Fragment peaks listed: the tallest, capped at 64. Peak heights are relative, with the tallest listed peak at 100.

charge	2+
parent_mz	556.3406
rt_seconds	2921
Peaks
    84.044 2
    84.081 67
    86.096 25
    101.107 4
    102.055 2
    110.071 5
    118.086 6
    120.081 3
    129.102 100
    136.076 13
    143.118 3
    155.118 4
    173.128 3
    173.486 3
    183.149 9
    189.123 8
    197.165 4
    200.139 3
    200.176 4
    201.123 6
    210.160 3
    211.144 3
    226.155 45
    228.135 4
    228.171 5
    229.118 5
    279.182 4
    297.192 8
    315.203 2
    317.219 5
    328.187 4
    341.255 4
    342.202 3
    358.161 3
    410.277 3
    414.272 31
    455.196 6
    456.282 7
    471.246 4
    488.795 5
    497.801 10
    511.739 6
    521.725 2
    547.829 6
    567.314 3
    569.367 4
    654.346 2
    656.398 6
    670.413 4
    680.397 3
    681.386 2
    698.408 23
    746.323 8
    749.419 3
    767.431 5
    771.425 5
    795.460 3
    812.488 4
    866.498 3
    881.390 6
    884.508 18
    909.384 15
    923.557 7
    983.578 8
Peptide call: KVLDLEPKAV, 0.99
Mods: none | Theoretical neutral mass: 1110.6649 Da | Backbone bonds with an ion: 9 of 9 | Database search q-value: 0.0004 | Stretches of unproven order: none
Ions assigned: 84.081 (imm(K-NH3)); 414.272 (y4); 86.096 (imm(L/I)); 698.408 (b6); 884.508 (y8); 497.801 (b9²⁺); 189.123 (y2); 983.578 (y9); 297.192 (internal-PKA); 456.282 (b4); 923.557 (b8); 547.829 (precursor-NH3²⁺); 118.086 (y1); 656.398 (y6); 317.219 (y3); 488.795 (b9-H2O²⁺); 771.425 (y7); 228.171 (b2); 341.255 (b3); 200.176 (a2); 101.107 (a1); 569.367 (b5); 328.187 (internal-VLD); 471.246 (internal-LDLE); 670.413 (a6); 211.144 (b2-NH3); 680.397 (b6-H2O); 358.161 (internal-DLE); 210.160 (b2-H2O); 795.460 (b7); 866.498 (y8-H2O); 342.202 (internal-LDL); 102.055 (imm(E)); 681.386 (b6-NH3); 84.044 (imm(E-H2O))

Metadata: Organism(s): Homo sapiens. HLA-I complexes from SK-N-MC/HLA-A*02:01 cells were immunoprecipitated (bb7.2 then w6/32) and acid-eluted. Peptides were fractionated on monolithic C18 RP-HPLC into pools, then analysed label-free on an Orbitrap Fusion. The sample: run type: fraction series; strain: SK-N-MC expressing HLA-A*02:01; material: cells; health: Ewing sarcoma; treatment: interferon gamma; dose: 100 IU/mL; time: 24 h; extract: HLA class I peptides (bb7.2 immunoprecipitation); fraction: 8. The peptides were not produced by a protease digestion step. Acquisition details: instrument Orbitrap Fusion, fragmentation HCD.